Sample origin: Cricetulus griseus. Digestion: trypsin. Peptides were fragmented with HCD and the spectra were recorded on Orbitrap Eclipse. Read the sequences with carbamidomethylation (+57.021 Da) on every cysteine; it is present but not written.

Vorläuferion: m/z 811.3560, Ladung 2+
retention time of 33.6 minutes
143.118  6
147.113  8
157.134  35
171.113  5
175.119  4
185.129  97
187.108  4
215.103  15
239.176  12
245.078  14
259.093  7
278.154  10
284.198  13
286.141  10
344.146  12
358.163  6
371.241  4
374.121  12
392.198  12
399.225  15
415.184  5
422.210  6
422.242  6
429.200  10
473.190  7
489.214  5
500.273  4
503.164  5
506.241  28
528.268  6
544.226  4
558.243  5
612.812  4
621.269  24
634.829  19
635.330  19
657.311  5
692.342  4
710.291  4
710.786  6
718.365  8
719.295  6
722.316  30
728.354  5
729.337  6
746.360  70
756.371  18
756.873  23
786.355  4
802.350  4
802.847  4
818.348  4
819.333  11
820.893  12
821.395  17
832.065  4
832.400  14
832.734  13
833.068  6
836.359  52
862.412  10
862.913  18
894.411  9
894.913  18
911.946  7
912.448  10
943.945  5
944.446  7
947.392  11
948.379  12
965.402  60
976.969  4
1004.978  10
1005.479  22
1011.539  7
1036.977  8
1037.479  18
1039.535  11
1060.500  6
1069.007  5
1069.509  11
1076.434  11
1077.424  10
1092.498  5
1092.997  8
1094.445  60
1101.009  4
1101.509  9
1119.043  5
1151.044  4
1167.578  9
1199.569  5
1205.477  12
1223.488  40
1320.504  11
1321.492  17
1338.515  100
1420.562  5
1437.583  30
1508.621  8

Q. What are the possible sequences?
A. LAVDEEENTDNNMK, very high

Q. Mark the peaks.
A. 143.12 int(AV-CO), 147.11 y1, 157.13 a2, 171.11 int(AV), 185.13 b2, 187.11 int(VD-CO), 215.10 int(VD), 245.08 int(DE), 259.09 int(EE), 278.15 y2, 284.20 b3, 286.14 int(AVD), 344.15 int(VDE), 374.12 int(DEE), 392.20 y3, 399.23 b4, 415.18 int(AVDE), 473.19 int(VDEE), 489.21 y4-NH3, 500.27 a5, 503.16 int(DEEE), 506.24 y4, 528.27 b5, 621.27 y5, 657.31 b6, 710.29 y12-H2O²⁺, 710.79 y12-NH3²⁺, 719.30 y12²⁺, 722.32 y6, 786.36 b7, 802.35 parent-H2O²⁺, 802.85 parent-NH3²⁺, 818.35 y7-H2O, 819.33 y7-NH3, 836.36 y7, 947.39 y8-H2O, 948.38 y8-NH3, 965.40 y8, 1076.43 y9-H2O, 1077.42 y9-NH3, 1094.45 y9, 1205.48 y10-H2O, 1223.49 y10, 1320.50 y11-H2O, 1321.49 y11-NH3, 1338.52 y11, 1420.56 y12-NH3, 1437.58 y12, 1508.62 y13

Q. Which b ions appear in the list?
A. b2, b3, b4, b5, b6 and b7.

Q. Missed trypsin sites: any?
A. None.